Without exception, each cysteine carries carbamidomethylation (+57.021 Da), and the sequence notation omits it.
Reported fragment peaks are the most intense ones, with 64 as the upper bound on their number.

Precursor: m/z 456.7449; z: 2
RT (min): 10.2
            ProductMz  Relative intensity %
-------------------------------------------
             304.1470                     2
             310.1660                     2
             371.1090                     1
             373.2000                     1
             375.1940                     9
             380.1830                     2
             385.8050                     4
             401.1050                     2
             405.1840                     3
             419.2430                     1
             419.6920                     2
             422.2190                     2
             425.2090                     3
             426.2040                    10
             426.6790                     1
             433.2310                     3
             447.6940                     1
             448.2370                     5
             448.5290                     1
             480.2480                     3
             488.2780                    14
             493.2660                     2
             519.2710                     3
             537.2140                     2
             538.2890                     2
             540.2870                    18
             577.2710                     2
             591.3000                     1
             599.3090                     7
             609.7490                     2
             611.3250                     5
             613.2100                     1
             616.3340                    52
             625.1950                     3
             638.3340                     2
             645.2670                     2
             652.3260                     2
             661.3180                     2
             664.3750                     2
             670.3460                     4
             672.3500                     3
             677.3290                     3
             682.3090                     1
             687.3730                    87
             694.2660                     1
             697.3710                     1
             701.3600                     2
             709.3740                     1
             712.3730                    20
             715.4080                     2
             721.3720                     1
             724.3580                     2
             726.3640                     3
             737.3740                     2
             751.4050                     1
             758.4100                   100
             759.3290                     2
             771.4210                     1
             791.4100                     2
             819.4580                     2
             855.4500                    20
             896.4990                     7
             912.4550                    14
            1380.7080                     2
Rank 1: GPAAQLAER
Reliability: almost certain
Theoretical neutral mass: 911.4825 Da | Intensity explained: 65% | Cleavages seen: 6 of 8 | Protein match: Mannitol-1-phosphate 5-dehydrogenase (PDIGIT_LOCUS10693, A0A9W4XR37) | Residues: 313-321 | Species: Periconia digitata | Observed mass: 911.475 Da | Peptide ends: one end was not made by the enzyme
Ion assignments: 375.1940 (y3) | 488.2780 (y4) | 616.3340 (y5) | 687.3730 (y6) | 758.4100 (y7) | 855.4500 (y8) | 425.2090 (b5) | 538.2890 (b6) | 599.3090 (y5-NH3) | 670.3460 (y6-NH3) | 448.2370 (precursor-NH3++)

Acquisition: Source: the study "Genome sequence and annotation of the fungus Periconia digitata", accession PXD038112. The analysed material came from Periconia digitata. The sample: strain: Y3 (CNCM I-4278); material: mycelium. Peptides were generated by digestion with trypsin. Run on timsTOF Pro.